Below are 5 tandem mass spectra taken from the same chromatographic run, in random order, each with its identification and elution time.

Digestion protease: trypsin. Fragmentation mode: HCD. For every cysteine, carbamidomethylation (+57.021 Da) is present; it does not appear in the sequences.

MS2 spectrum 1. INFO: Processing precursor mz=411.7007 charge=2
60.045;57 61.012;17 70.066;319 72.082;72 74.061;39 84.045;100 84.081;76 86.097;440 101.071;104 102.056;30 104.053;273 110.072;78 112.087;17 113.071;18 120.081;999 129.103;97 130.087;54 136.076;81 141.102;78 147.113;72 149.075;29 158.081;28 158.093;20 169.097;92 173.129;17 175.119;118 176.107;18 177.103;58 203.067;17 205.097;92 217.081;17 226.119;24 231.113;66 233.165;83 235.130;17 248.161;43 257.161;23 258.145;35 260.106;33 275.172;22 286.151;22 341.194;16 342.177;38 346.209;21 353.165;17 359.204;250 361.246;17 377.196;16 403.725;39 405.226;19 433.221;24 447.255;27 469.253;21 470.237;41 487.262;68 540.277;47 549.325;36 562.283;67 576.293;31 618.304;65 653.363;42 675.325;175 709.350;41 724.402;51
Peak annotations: y1 +R = 175.119; y3 +PS = 359.204; y4 +Q = 487.262; y5 +M = 618.304; y6 +G = 675.325; b2 +FG = 205.097; y1-NH3 = 158.093; y3-H2O = 341.194; y3-NH3 = 342.177; y4-H2O = 469.253; y4-NH3 = 470.237; y4-H2O(2+) = 235.130; a2 = 177.103; internal-QP = 226.119; internal-MQ = 260.106; imm S = 60.045; imm P = 70.066; imm Q-NH3 = 84.045; imm Q = 101.071; imm M = 104.053; imm R-NH3 = 112.087; imm F = 120.081
Possible sequences:
1. FGMQPSR | firm
tR = 16.9 min

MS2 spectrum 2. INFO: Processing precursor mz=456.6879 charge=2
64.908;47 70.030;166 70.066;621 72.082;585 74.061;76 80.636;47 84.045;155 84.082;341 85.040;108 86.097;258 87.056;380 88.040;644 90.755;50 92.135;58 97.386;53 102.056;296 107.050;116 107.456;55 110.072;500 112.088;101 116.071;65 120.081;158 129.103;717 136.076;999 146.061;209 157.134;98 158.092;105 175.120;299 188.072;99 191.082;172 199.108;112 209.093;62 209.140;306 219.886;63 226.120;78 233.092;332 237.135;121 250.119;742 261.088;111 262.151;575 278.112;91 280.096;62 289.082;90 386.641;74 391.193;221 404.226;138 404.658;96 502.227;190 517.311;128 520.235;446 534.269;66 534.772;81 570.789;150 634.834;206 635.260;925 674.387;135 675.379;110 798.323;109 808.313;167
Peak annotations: y1 +R = 175.120; y2 +S = 262.151; y3 +E = 391.193; y4 +E = 520.235; y5 +D = 635.260; y6 +Y = 798.323; b2 +NY = 278.112; y1-NH3 = 158.092; y4-H2O = 502.227; b2-NH3 = 261.088; a1 = 87.056; a2 = 250.119; imm E-H2O = 84.045; imm D = 88.040; imm E = 102.056; imm R-NH3 = 112.088; imm Y = 136.076
Possible sequences:
1. NYDEESR | firm
tR = 8.4 min

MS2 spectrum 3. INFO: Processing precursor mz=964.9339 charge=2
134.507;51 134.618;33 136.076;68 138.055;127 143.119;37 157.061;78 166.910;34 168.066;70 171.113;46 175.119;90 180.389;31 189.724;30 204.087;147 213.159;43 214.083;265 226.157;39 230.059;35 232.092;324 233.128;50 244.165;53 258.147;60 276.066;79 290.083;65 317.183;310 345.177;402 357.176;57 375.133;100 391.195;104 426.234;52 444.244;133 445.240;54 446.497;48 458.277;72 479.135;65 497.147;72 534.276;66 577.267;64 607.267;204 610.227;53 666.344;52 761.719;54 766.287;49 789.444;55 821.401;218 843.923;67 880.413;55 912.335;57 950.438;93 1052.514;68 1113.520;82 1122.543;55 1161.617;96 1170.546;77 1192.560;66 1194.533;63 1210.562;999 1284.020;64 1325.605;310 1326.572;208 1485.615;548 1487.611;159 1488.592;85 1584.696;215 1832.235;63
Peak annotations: y1 +R = 175.119; y3 +SE = 391.195; y5 +SE = 607.267; y7 +TL = 821.401; y8 +E = 950.438; y9 +Y = 1113.520; y10 +P = 1210.562; y11 +D = 1325.605; y12 +C = 1485.615; y13 +V = 1584.696; b3 +SSG = 232.092; b4 +L = 345.177; b5 +V = 444.244; y10-H2O = 1192.560; b2-H2O = 157.061; b3-H2O = 214.083; b5-H2O = 426.234; a4 = 317.183; internal-GL-CO = 143.119; internal-GL = 171.113; internal-LV = 213.159; internal-SGL = 258.147; internal-CD = 276.066; internal-VCD = 375.133; imm Y = 136.076
Possible sequences:
1. SSGLVCDPYETLSESER | firm
tR = 48.4 min

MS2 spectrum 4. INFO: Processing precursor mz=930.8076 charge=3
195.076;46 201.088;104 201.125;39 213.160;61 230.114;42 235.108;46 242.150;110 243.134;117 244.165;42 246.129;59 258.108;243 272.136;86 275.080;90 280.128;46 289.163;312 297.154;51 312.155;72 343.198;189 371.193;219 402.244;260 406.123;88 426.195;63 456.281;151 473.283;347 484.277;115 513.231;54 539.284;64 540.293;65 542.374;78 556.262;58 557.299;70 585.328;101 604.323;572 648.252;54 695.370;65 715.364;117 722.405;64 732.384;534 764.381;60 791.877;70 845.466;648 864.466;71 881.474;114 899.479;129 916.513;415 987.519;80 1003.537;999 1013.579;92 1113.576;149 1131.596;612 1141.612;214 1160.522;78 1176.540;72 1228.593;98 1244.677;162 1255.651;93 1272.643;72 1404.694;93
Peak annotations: y2 +NR = 289.163; y3 +I = 402.244; y4 +A = 473.283; y5 +M = 604.323; y6 +Q = 732.384; y7 +L = 845.466; y8 +A = 916.513; y9 +S = 1003.537; y10 +Q = 1131.596; y11 +L = 1244.677; b2 +AE = 201.088; b3 +G = 258.108; b4 +L = 371.193; b5 +L = 484.277; b6 +T = 585.328; b9 +QSV = 899.479; b11 +LE = 1141.612; b12 +M = 1272.643; y2-NH3 = 272.136; y6-NH3 = 715.364; y10-H2O = 1113.576; y10-H2O(2+) = 557.299; b7-H2O = 695.370; b9-H2O = 881.474; a3 = 230.114; a4 = 343.198; a5 = 456.281; internal-VL = 213.160; internal-LQ = 242.150; internal-LE = 243.134; internal-NC = 275.080; internal-MNC = 406.123
Possible sequences:
1. AEGLLTQSVLEMNCLQSALQMAINR | firm
tR = 97.5 min

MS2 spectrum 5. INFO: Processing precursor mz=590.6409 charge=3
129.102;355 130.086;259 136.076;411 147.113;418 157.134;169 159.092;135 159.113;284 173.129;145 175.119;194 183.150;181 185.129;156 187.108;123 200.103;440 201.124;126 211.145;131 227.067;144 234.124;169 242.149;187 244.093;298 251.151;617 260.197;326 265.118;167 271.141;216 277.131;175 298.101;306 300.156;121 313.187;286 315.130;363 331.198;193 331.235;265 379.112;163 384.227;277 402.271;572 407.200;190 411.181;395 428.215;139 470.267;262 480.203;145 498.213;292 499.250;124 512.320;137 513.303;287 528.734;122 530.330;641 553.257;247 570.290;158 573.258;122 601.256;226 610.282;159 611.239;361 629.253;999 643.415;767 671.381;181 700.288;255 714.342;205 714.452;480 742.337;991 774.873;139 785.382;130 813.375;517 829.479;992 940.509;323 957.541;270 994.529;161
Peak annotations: y1 +K = 147.113; y2 +L = 260.197; y3 +A = 331.235; y4 +A = 402.271; y5 +Q = 530.330; y6 +I = 643.415; y7 +A = 714.452; y8 +D = 829.479; y9 +Q = 957.541; b2 +LH = 251.151; b3 +C = 411.181; b4 +S = 498.213; b5 +M = 629.253; b5(2+) = 315.130; b6 +L = 742.337; b7 +A = 813.375; b9(2+) +QD = 528.734; y1-H2O = 129.102; y1-NH3 = 130.086; y5-NH3 = 513.303; y9-NH3 = 940.509; y9-H2O(2+) = 470.267; b4-H2O = 480.203; b5-H2O = 611.239; a5 = 601.256; a6 = 714.342; a7 = 785.382; internal-LA-CO = 157.134; internal-LA = 185.129; internal-AQ = 200.103; internal-IQ = 242.149; internal-QD = 244.093; internal-QAA = 271.141; internal-DAI = 300.156; internal-LAQ = 313.187; internal-CSM = 379.112; internal-AIQA = 384.227; internal-LAQD = 428.215
Possible sequences:
1. LHCSMLAQDAIQAALK | firm
tR = 52.6 min